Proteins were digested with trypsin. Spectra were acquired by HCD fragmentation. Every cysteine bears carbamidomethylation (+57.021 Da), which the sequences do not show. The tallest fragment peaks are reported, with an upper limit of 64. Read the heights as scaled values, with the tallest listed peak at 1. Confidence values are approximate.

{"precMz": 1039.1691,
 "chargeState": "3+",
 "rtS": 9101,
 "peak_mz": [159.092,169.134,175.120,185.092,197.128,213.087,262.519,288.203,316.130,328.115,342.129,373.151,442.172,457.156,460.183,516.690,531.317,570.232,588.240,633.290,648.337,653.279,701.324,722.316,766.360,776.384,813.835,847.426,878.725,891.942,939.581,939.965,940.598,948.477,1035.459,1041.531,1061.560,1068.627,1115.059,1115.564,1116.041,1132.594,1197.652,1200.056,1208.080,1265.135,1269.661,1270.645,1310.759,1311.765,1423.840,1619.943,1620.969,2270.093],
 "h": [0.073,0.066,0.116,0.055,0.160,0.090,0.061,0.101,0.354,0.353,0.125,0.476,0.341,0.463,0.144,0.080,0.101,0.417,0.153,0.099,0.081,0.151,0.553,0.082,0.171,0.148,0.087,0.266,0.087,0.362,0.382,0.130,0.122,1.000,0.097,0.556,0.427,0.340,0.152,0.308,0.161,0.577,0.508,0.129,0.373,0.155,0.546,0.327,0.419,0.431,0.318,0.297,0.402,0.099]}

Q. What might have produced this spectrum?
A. [Gln->pyro-Glu]-QGFGSQLGEFWLGNDNIHALTAQGSSELR 99%

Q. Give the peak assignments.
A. {"immonium W": 159.092, "y1": 175.120, "y2": 288.203, "b3": 316.130, "b4": 373.151, "b5-H2O": 442.172, "b5": 460.183, "b6-H2O": 570.232, "b6": 588.240, "y6": 648.337, "b7": 701.324, "y7": 776.384, "y8": 847.426, "y17²⁺": 891.942, "y18-NH3²⁺": 939.965, "y9": 948.477, "y19²⁺": 1041.531, "y10": 1061.560, "y20²⁺": 1115.059, "y11-NH3": 1115.564, "y11": 1132.594, "y22²⁺": 1208.080, "y12": 1269.661}

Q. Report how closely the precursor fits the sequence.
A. Using the theoretical m/z of 1039.1671, one obtains an error of +1.9 ppm.

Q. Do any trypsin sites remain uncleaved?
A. Count: 0.